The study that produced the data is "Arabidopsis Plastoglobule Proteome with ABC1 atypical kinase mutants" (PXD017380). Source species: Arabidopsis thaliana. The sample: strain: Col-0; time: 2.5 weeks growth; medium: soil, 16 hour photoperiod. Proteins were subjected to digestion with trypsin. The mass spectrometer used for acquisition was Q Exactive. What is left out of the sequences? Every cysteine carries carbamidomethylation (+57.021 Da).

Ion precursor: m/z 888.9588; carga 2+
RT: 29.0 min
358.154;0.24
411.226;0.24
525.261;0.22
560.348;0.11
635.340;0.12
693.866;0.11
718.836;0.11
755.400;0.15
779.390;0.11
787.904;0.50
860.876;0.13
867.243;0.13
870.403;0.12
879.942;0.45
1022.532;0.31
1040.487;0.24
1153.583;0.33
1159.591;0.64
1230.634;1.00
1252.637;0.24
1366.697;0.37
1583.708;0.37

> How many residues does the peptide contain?
Its length is 17 residues.

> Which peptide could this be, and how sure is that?
FGSVGVAHNGNLVNYTK
Estimated probability: 0.99

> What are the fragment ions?
411.23 = y3 | 525.26 = y4 | 1022.53 = y9 | 1159.59 = y10 | 1230.63 = y11 | 693.87 = y13^2+ | 755.40 = b8 | 1040.49 = b11 | 1153.58 = b12 | 1252.64 = b13 | 1366.70 = b14 | 879.94 = precursor-H2O^2+

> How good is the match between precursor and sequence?
By calculation the m/z is 888.9550, which means an error of +4.3 ppm.

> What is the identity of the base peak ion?
For m/z 1230.634, the assignment is y11: the last 11 residues (AHNGNLVNYTK), charge 1+.

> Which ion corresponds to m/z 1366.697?
The signal at m/z 1366.697 corresponds to b14, namely the first 14 residues (FGSVGVAHNGNLVN), charge 1+.